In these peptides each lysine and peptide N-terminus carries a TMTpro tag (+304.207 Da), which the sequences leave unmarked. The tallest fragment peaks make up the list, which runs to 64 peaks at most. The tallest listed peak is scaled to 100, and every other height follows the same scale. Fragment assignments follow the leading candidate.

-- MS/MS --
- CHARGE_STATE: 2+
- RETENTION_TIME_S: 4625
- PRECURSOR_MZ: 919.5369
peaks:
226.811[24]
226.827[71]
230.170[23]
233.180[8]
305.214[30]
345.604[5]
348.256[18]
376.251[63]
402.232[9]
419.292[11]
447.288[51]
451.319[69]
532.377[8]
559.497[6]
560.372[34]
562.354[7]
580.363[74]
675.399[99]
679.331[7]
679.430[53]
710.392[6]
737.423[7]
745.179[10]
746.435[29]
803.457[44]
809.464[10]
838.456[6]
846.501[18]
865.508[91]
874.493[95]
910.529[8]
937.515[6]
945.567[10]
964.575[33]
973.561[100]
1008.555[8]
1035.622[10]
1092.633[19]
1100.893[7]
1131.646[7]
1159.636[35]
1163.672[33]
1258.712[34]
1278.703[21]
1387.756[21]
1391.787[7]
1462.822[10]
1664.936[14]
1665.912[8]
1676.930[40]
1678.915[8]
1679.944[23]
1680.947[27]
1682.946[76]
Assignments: 305.214 -> whole tag, 348.256 -> a1, 376.251 -> b1, 419.292 -> a2, 447.288 -> b2, 451.319 -> y1, 532.377 -> a3, 560.372 -> b3, 562.354 -> y2-H2O, 580.363 -> y2, 675.399 -> b4, 679.430 -> y3, 746.435 -> b5, 803.457 -> b6, 846.501 -> a7, 865.508 -> y4, 874.493 -> b7, 910.529 -> precursor-H2O²⁺, 945.567 -> a8, 964.575 -> y5, 973.561 -> b8, 1035.622 -> y6, 1092.633 -> y7, 1131.646 -> a9, 1159.636 -> b9, 1163.672 -> y8, 1258.712 -> b10, 1278.703 -> y9, 1387.756 -> b11, 1391.787 -> y10, 1462.822 -> y11
Proposed peptide: AALDAGAVWVEK
ID confidence: high, 99%
Runners-up: none
Modified residues: only the fixed ones
Precursor mass error: -0.1 ppm
Explained intensity: 74%
Bond coverage: 11 of 11
Protein match: Acyl-coenzyme A dehydrogenase (Bd2174, Q6ML47)
Precursor neutral mass: 1837.059 Da
Order not fixed by the main ion series: none

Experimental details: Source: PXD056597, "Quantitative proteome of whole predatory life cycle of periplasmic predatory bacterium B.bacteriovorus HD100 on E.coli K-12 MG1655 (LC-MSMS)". The sample material stems from Bdellovibrio bacteriovorus HD100. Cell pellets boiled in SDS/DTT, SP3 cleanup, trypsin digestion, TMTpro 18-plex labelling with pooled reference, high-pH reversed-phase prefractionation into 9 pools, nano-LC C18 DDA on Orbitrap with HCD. Sample details: strain: HD100 and K-12 MG1655; material: cell pellet; genotype: wild type; medium: Ca/HEPES buffer. enzyme=trypsin. Data acquired on Orbitrap Fusion Lumos.